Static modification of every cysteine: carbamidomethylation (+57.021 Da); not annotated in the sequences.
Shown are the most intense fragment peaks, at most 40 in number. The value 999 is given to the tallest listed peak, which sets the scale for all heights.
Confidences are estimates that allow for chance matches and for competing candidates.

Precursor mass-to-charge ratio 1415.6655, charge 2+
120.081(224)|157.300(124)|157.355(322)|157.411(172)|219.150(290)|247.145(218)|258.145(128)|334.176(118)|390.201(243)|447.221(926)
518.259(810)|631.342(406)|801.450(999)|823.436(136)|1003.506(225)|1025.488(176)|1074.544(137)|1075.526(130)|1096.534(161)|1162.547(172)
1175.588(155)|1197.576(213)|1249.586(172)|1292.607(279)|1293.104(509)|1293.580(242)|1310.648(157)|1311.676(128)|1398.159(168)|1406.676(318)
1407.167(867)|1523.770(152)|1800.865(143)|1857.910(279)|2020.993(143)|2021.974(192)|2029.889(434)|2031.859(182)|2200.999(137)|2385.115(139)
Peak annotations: y3+ +NEK 390.201, y4+ +G 447.221, y5+ +A 518.259, y6+ +L 631.342, y8+ +GL 801.450, y10+ +SD(+21.98) 1025.488, y11+ +A 1096.534, y12+ +T 1197.576, y13+ +L 1310.648, y16+ +GGV 1523.770, y19+ +GGY 1800.865, y20+ +G 1857.910, y21+ +Y 2020.993, y28++ 1292.607, b2+ +FV 247.145, b3+ +S 334.176, b22+ 2029.889, y2-H2O+ 258.145, a2+ 219.150, p-H2O++ 1406.676, p-NH3++ 1407.167, immonium F 120.081, y28++ M+1 1293.104
Call: FVSSSSSGAYGGGYGGVLTASDGLLAGNEK, carrying a sodium ion in place of a proton (+21.982 Da) at an undetermined site (confidence 0.90)

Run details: The biological material was derived from Homo sapiens. Conditions of this sample: material: integrin adhesion complexes from keratinocytes; time: 72 h culture; extract: DTBP-crosslinked integrin adhesion complex isolation, in-gel trypsin digestion. Protease used: trypsin. Which instrument? Q Exactive HF.